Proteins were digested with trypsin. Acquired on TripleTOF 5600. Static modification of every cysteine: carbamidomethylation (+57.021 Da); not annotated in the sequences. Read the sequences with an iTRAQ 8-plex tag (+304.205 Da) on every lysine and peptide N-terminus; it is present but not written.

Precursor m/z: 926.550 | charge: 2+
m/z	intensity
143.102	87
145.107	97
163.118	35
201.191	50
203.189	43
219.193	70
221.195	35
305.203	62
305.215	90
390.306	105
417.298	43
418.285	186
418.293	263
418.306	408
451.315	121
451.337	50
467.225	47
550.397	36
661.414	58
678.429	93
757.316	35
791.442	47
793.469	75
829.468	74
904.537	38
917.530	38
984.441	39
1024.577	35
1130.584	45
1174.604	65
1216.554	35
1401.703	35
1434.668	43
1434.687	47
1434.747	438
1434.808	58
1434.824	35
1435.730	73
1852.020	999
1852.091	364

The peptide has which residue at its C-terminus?
Lysine, symbol K.

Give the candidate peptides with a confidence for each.
LPENAMVDQVK (99%)

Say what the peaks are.
451.315 -> y1 | 793.469 -> y4 | 1434.747 -> y10 | 418.293 -> b1 | 829.468 -> b5 | 1174.604 -> b8 | 661.414 -> y3-NH3 | 390.306 -> a1